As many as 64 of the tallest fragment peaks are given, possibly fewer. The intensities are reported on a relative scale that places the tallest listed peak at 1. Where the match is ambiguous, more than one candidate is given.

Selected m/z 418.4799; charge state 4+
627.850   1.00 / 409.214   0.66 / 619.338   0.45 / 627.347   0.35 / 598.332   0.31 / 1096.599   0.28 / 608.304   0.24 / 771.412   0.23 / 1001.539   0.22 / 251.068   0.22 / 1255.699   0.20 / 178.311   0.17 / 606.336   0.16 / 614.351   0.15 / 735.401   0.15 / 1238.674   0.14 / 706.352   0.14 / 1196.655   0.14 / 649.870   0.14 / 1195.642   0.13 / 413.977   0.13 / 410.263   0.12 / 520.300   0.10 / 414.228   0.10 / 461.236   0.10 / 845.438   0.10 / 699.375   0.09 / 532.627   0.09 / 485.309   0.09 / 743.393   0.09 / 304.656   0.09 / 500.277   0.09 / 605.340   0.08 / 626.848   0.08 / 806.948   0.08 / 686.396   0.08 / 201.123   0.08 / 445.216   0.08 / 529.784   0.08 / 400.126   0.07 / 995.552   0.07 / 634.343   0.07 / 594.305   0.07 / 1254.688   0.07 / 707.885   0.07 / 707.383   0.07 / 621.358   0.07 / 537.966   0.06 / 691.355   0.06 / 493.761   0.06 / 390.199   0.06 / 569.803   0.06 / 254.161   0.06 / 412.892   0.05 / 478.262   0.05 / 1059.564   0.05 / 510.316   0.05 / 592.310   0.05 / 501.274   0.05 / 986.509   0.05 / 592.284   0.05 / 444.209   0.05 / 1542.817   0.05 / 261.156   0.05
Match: EKIPEEKDKALDQK
Confidence in the match: strong
Modified residues: none; Molecular formula: C72H123N19O26; Theoretical neutral mass: 1669.8887 Da; Source protein: Microtubule-associated protein 1A (MAP1A, P78559); Residues: 1489-1502; Species: Homo sapiens; Observed mass: 1669.890 Da; Order not shown by the fragments: E1-K2, I3-P4, K7-D8, K9-L11, D12-Q13
Identified fragments: y3 (390.199), prec-H2O++++ (413.977), prec-H2O++++ M+1 (414.228), c4 (485.309), c8++ (493.761), z9++ (529.784), z10++ (594.305), c5 (614.351), c11++ (649.870), z6 (686.396), z12++ (699.375), y12++ (707.383), y12++ M+1 (707.885), c6 (743.393), c13++ (771.412), c8 (986.509), z9+H (1059.564)

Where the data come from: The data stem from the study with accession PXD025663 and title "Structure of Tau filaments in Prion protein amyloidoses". The biological source of the sample is Homo sapiens. The proteins were cleaved with trypsin. Tandem mass spectra were obtained on Orbitrap Fusion Lumos by means of EThcD fragmentation.